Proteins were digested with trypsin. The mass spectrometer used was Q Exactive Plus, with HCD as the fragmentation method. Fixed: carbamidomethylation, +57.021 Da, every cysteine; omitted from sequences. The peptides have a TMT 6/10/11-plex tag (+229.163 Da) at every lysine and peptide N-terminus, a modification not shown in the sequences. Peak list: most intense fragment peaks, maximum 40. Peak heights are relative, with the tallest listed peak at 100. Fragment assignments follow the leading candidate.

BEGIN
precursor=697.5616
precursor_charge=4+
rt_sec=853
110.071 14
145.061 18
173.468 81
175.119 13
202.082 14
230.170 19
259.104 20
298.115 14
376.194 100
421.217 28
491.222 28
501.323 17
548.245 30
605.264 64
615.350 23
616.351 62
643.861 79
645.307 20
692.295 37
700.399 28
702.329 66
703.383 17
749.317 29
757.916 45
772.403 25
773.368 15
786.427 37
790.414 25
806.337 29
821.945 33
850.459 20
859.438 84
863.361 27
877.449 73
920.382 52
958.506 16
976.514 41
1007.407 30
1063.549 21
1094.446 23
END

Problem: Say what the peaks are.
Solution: 376.19 y4; 859.44 b7-H2O; 877.45 b7; 605.26 y7; 616.35 b4; 920.38 y12; 976.51 b8; 692.30 y8; 548.25 y6; 1007.41 y13; 806.34 y10; 749.32 y9; 491.22 y5; 863.36 y11; 772.40 b6-H2O; 790.41 b6; 1094.45 y14; 1063.55 b9; 259.10 int. SGN; 230.17 intact tag; 145.06 int. SG; 703.38 b5; 501.32 b3; 958.51 b8-H2O; 202.08 int. NS; 175.12 y1

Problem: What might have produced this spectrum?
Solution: ASIDSSSVSGNSGGGGGSSSGGGGSGGN[Deamidated]GSGR
Probability correct: 98%

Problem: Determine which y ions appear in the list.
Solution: y1, y4, y5, y6, y7, y8, y9, y10, y11, y12, y13 and y14.